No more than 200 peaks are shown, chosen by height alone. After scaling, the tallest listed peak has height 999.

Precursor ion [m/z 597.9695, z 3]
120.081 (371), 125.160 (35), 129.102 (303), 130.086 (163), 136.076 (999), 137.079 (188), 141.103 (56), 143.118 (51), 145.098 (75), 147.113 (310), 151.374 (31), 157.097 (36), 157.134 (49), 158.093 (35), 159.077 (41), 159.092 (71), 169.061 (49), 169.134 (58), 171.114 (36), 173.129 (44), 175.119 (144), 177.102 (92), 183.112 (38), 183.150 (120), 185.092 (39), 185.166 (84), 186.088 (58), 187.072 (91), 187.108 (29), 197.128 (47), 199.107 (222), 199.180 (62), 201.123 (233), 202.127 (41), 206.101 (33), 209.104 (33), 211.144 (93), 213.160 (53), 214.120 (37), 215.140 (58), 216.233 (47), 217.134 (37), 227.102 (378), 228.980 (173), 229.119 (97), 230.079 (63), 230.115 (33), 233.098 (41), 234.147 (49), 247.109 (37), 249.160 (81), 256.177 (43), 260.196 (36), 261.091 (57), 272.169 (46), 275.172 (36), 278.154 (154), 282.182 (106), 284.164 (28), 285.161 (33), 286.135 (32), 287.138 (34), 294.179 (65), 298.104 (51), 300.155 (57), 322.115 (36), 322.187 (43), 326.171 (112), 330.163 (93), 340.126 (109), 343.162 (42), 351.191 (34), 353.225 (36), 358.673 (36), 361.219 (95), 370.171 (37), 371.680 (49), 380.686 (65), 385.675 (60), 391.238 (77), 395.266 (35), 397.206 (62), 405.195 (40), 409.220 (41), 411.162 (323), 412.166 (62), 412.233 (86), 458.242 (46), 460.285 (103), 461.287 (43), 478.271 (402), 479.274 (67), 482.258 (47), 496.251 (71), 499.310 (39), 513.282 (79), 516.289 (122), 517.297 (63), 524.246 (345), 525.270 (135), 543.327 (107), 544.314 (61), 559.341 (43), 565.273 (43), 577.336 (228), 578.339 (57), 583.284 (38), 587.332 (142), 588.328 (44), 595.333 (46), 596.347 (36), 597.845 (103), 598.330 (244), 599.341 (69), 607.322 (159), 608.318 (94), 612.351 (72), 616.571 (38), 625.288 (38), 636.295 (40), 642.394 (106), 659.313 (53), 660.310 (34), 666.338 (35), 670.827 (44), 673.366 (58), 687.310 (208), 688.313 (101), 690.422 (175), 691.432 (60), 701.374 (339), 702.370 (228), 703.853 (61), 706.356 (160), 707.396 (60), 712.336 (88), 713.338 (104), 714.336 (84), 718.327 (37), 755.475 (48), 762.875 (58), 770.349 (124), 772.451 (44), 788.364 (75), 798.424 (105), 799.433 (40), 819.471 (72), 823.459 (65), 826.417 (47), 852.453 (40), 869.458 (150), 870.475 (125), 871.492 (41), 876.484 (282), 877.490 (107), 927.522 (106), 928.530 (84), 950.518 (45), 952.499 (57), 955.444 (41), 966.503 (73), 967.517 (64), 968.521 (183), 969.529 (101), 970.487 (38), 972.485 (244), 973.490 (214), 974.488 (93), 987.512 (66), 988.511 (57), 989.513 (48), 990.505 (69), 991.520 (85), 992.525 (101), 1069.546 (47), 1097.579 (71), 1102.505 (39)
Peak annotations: [(129.102, "y1-H2O+"), (130.086, "y1-NH3+"), (136.076, "immonium Y"), (137.079, "immonium Y 13C"), (147.113, "y1+"), (278.154, "y2+"), (287.138, "internal-TQG"), (300.155, "internal-GEL"), (322.115, "b3-H2O+"), (322.187, "internal-HAL"), (340.126, "b3+"), (385.675, "b7-H2O++"), (391.238, "y3+"), (411.162, "b4+"), (412.166, "b4+ 13C"), (478.271, "y4+"), (479.274, "y4+ 13C"), (496.251, "a5+"), (524.246, "b5+"), (577.336, "y5+"), (578.339, "y5+ 13C"), (659.313, "a6+"), (660.310, "a6+ 13C"), (687.310, "b6+"), (688.313, "b6+ 13C"), (690.422, "y6+"), (770.349, "b7-H2O+"), (788.364, "b7+"), (819.471, "y7+"), (876.484, "y8+"), (877.490, "y8+ 13C"), (987.512, "y9-NH3+"), (988.511, "y9-NH3+ 13C"), (989.513, "y9-NH3+ 13C2")]
Sequence: SDHALYTQGELVSLMK
Certainty: 0.99
Calculated monoisotopic mass: 1790.8873 Da
Measured neutral mass: 1790.887 Da
Residues whose order the peaks leave open: S1-H3
Looks chimeric with: RVPYANVGDLVM[+15.9949]VSVR, 3+, precursor 597.66. Ions: y1+ 175.119, b2+ 256.177, y3+ 361.219, y4+ 460.285, b5+ 587.332, y5+ 607.322, b6+ 701.374, b9+ 972.485, y9+ 991.520

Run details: Experimental condition: organism: Metallosphaera javensis and Candidatus Micrarchaeota ARM-1; material: whole cells; treatment: co-culture with symbiont ARM-1. Enzyme: trypsin. Acquired on Orbitrap Exploris 480 with HCD.